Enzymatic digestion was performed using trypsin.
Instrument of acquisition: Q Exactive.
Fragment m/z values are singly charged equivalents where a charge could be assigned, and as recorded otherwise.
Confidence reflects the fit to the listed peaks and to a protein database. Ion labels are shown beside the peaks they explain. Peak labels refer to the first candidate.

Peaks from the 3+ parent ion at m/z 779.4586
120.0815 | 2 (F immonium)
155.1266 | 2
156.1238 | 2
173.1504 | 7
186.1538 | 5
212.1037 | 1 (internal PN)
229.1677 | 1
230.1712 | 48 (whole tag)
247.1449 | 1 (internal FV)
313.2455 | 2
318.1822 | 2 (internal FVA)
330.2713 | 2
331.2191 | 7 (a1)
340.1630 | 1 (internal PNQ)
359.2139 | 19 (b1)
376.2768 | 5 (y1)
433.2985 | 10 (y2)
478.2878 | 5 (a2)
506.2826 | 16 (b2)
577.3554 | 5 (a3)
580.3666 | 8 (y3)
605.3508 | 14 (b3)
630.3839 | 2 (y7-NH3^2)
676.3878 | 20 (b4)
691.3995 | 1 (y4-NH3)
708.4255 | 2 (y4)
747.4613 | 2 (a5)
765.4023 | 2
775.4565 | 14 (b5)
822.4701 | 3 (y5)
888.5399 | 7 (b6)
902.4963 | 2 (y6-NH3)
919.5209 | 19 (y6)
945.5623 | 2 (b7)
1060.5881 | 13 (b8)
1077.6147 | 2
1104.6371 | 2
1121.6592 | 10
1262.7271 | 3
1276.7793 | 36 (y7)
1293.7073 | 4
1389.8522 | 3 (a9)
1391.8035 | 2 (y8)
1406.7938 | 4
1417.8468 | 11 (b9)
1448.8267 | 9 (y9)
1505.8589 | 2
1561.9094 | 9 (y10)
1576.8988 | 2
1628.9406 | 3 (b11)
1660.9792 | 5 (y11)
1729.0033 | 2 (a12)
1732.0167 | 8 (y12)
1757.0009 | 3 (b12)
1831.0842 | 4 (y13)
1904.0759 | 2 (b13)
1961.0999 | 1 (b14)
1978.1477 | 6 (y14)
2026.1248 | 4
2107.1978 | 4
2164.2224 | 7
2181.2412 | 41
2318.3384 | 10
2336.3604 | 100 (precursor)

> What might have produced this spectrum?
(tmt)-EFVAVLGDK(tmt)PNQFGK(tmt) [confident]

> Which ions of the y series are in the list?
y1, y2, y3, y4, y5, y6, y7, y8, y9, y10, y11, y12, y13 and y14.

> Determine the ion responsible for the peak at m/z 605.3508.
mz=605.3508; ion=b3; description=the first 3 residues (EFV), charge 1+

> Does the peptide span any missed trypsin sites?
Zero.